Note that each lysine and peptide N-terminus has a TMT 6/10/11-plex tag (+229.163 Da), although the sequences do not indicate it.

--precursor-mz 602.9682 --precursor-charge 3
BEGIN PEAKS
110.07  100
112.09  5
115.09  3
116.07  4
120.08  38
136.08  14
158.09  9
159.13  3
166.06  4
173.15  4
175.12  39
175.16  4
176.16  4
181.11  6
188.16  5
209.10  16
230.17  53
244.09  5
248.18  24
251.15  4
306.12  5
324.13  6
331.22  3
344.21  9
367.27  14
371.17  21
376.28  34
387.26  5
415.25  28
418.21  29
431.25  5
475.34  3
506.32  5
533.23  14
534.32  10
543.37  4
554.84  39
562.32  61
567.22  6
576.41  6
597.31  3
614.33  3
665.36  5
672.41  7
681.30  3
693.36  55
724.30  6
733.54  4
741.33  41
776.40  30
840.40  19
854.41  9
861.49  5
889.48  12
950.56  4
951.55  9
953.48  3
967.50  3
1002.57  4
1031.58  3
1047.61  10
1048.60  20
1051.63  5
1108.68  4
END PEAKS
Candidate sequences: {"NAFMM(+15.99)LIHADQDR": 0.99}
Modifications: oxidation on M5
Protein match: Coatomer subunit beta (COPB1, P53618)
Protein positions: 192-204
Protein's organism: Homo sapiens
Precursor neutral mass: 1805.883 Da
Matched peaks:
immonium H: 110.07
immonium R-NH3: 112.09
immonium F: 120.08
y1-NH3: 158.09
y1: 175.12
internal HA-CO: 181.11
internal HA: 209.10
whole tag: 230.17
internal DQ: 244.09
internal IH: 251.15
internal HAD: 324.13
b1: 344.21
y6^2+: 371.17
a2: 387.26
b2: 415.25
y3: 418.21
y4: 533.23
a3: 534.32
b3: 562.32
a4: 665.36
b4: 693.36
y6-NH3: 724.30
y6: 741.33
b5-CH4SO: 776.40
b5: 840.40
y7: 854.41
b6-CH4SO: 889.48
b6: 953.48
y8: 967.50
b7-CH4SO: 1002.57

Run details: The sample material stems from Homo sapiens. FASP trypsin digestion, 6-plex TMT labelling, HPLC peptide fractionation, TiO2 phosphopeptide enrichment; nano-LC (EASY-nLC 1000) C18 gradient with formic acid/acetonitrile, Orbitrap Exploris 480, DDA top-15 HCD. Conditions of this sample: strain: HUDEP2; material: cells; mixed conditions: wild type and HBB knockout. The peptides come from proteins digested with trypsin. Fragmented by HCD.